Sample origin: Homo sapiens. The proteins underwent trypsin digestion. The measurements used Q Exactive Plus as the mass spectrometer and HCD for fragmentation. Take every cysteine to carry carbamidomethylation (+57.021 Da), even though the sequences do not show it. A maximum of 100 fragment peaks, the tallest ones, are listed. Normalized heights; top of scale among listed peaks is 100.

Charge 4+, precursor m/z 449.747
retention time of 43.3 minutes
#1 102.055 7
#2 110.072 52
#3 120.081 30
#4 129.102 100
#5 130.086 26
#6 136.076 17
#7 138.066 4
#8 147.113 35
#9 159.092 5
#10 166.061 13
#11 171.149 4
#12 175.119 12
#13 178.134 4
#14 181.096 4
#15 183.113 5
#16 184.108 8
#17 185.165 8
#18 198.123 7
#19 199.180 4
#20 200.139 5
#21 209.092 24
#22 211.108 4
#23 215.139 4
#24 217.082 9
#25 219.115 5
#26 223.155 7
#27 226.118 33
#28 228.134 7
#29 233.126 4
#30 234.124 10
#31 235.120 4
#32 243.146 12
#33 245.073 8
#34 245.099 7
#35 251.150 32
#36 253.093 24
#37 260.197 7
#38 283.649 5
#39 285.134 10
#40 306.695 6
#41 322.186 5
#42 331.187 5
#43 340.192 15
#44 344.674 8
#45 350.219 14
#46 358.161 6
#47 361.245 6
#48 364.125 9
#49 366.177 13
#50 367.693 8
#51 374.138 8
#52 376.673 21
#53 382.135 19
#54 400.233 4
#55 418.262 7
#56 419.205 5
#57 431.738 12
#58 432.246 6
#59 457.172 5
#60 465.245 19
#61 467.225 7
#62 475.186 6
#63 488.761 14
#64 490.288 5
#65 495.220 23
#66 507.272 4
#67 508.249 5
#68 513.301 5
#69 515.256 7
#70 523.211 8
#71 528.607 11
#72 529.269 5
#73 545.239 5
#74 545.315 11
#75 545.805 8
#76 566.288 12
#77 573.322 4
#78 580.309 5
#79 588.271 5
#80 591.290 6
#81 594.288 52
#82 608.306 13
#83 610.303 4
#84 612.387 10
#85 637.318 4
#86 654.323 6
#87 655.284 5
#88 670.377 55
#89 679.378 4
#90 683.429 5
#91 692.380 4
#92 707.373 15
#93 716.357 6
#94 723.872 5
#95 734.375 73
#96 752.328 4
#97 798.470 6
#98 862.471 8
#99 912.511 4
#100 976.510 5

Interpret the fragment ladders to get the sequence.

The precursor has m/z 449.747 and charge 4+, which gives a neutral mass of 1794.959 Da.

y ions, from the C-terminus, starting at water plus a proton (19.018):
y1 147.113: +128.095 = K
y2 260.197: +113.084 = L/I
y3 361.245: +101.048 = T
y4 490.288: +129.043 = E
y5 637.318: +147.030 = M(+15.99)
y6 734.375: +97.057 = P
y7 862.471: +128.096 = K
y8 976.510: +114.039 = N
MH+ - last y ion: 819.46 = a gap, not read here

The b series is read from the N-terminus and starts from a proton (1.007):
b(n) 350.219: +349.212 = a gap, not read here
b(n) 465.245: +115.026 = D
b(n) 594.288: +129.043 = E
b(n) 707.373: +113.085 = L/I

The complement of y 976.510 lies 113.09 from b 707.373: L/I

Result: <gap 349.212>DELLNKPM[Oxidation]ETLK, incomplete where a mass is shown. Any L could be I.

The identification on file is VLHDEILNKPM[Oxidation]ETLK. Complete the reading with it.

VLH accounts for the 349.212 gap (calc. 349.211).
The peptide's calculated mass is 1794.955 Da.

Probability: 0.99
Assigned peaks: 129.102 -> y1-H2O; 734.375 -> y6; 670.377 -> y6-CH4SO; 594.288 -> b5; 110.072 -> imm H; 147.113 -> y1; 130.086 -> y1-NH3; 495.220 -> internal LHDE; 382.135 -> internal HDE; 465.245 -> b4; 707.373 -> b6; 488.761 -> y8 2+; 350.219 -> b3; 366.177 -> internal LHD; 431.738 -> y7 2+; 528.607 -> y13 3+; 364.125 -> internal HDE-H2O; 367.693 -> y6 2+; 185.165 -> a2; 862.471 -> y7; 374.138 -> internal PM[Oxidation]E; 260.197 -> y2; 102.055 -> imm E; 475.186 -> internal PM[Oxidation]ET; 798.470 -> y7-CH4SO; 361.245 -> y3; 358.161 -> internal DEI; 490.288 -> y4; 976.510 -> y8; 723.872 -> y12 2+; 588.271 -> internal PM[Oxidation]ETL; 679.378 -> a6; 637.318 -> y5; 912.511 -> y8-CH4SO; 233.126 -> b4 2+; 573.322 -> y5-CH4SO